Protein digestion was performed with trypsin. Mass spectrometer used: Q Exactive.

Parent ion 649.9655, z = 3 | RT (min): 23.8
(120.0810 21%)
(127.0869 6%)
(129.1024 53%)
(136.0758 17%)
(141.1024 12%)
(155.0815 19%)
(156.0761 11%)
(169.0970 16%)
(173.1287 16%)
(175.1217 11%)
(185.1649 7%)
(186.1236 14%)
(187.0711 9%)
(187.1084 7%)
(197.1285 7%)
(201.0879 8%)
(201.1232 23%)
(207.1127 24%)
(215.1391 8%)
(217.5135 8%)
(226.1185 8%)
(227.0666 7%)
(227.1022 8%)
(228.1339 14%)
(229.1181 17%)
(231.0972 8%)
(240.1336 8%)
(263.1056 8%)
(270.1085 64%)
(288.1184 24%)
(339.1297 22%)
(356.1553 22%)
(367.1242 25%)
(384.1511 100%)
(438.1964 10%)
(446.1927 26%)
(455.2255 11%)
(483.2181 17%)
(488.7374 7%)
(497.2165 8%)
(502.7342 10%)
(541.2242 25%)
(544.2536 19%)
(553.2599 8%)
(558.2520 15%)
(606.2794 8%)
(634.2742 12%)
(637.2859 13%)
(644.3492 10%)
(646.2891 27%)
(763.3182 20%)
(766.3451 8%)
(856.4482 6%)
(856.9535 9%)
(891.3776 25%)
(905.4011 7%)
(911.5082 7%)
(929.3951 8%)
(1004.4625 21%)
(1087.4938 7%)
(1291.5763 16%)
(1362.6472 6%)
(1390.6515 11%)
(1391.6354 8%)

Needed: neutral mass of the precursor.
Taking the proton mass 1.00728 off the m/z and then multiplying by 3 gives 1946.875 Da.

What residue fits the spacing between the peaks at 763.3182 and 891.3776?
The separation is 128.0594, consistent with glutamine (Q) at residue mass 128.0586.

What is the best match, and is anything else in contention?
{"VEMHHEQLTEGVPGDNVG": "99%"}

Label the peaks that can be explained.
201.1232 a2; 229.1181 b2; 270.1085 int(PGD); 288.1184 int(TEG); 384.1511 int(PGDN); 446.1927 b7(2+); 483.2181 int(PGDNV); 497.2165 b4; 502.7342 b8(2+); 541.2242 y6-NH3; 544.2536 b9-H2O(2+); 553.2599 b9(2+); 558.2520 y6; 606.2794 a5; 634.2742 b5; 637.2859 b11-H2O(2+); 646.2891 b11(2+); 763.3182 b6; 891.3776 b7; 1004.4625 b8; 1087.4938 b9-H2O; 1291.5763 b11; 1362.6472 a12; 1390.6515 b12

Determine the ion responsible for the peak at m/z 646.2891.
m/z 646.2891 represents b11(2+), namely the first 11 residues (VEMHHEQLTEG), charge 2+.

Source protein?
Elongation factor 1-alpha (AA0117_g7114, A0A177DU31, Alternaria alternata), residues 289 to 306; the same sequence is also encoded elsewhere (other genes: 7).

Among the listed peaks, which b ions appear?
b2, b4, b5, b6, b7, b8, b9, b11 and b12.

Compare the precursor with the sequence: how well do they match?
-2.3 ppm, based on a calculated m/z of 649.9670.